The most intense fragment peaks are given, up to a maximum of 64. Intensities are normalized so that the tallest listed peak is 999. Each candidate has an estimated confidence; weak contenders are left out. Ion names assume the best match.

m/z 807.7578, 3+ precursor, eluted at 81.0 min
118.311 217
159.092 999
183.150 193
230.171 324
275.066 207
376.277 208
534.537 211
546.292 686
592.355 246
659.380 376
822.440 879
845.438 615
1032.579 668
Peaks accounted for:
- y1, 376.277
- y3, 592.355
- y5, 822.440
- y7, 1032.579
- b3, 546.292
- b4, 659.380
- b6, 845.438
- imm(W), 159.092
- whole tag, 230.171
Putative peptide: (tmt)-C(cam)GVIGEIGTSWPITESEK(tmt)
Conf.: 90%
Close rivals: none
Monoisotopic mass: 2420.2663 Da
Bonds covered: 7 of 17
Organism: Danio rerio

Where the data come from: Sample: Danio rerio. Tissue homogenized in urea/thiourea/CHAPS/TEAB; TCEP reduction, iodoacetamide alkylation, overnight trypsin digestion; TMT-6plex labelling and pooling; nanoLC gradient 5–95% acetonitrile, data-dependent acquisition on Q Exactive. The sample: material: liver; time: 21 days exposure. The sample was digested using trypsin. The mass spectrometer used for acquisition was Q Exactive.